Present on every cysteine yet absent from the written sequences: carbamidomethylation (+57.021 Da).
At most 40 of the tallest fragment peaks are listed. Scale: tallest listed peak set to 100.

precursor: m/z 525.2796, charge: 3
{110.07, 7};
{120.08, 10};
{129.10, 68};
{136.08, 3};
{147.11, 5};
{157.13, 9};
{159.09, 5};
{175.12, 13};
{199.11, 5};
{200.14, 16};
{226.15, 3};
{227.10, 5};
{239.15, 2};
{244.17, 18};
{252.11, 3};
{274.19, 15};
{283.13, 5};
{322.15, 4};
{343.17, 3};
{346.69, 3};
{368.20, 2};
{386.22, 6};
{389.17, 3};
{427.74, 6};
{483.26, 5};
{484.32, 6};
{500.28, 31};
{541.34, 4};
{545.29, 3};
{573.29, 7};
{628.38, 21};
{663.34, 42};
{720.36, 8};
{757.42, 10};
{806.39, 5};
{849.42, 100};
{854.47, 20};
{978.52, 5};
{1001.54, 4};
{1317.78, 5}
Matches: {"ALNHHFPESGPIVR": "99%"}
PTMs: none; Formula: C71H108N22O19; Calculated monoisotopic mass: 1572.8161 Da; Precursor error: +0.5 ppm; Matched intensity: 29%; Measured neutral mass: 1572.817 Da; Order not fixed by the main ion series: A1-H5, P11-I12
Marked peaks:
{110.07, 7} = H immonium;
{120.08, 10} = F immonium;
{129.10, 68} = n/a;
{136.08, 3} = n/a;
{147.11, 5} = n/a;
{157.13, 9} = a2;
{159.09, 5} = n/a;
{175.12, 13} = y1;
{199.11, 5} = n/a;
{200.14, 16} = n/a;
{226.15, 3} = n/a;
{227.10, 5} = n/a;
{239.15, 2} = n/a;
{244.17, 18} = n/a;
{252.11, 3} = n/a;
{274.19, 15} = y2;
{283.13, 5} = n/a;
{322.15, 4} = n/a;
{343.17, 3} = n/a;
{346.69, 3} = n/a;
{368.20, 2} = n/a;
{386.22, 6} = n/a;
{389.17, 3} = NHH internal;
{427.74, 6} = y8^2+;
{483.26, 5} = n/a;
{484.32, 6} = y4;
{500.28, 31} = n/a;
{541.34, 4} = y5;
{545.29, 3} = a5;
{573.29, 7} = b5;
{628.38, 21} = y6;
{663.34, 42} = n/a;
{720.36, 8} = b6;
{757.42, 10} = y7;
{806.39, 5} = n/a;
{849.42, 100} = n/a;
{854.47, 20} = y8;
{978.52, 5} = n/a;
{1001.54, 4} = y9;
{1317.78, 5} = n/a

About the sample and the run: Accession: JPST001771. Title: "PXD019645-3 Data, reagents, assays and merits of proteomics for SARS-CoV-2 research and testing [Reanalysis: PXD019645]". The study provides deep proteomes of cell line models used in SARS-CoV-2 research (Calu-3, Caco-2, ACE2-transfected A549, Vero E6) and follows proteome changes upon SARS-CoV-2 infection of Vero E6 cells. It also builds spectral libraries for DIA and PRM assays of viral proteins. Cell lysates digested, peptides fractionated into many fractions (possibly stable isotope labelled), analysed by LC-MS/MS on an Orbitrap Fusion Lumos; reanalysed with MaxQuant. The sample: material: cells. Peptides were generated by digestion with trypsin. These spectra were measured on Orbitrap Fusion Lumos.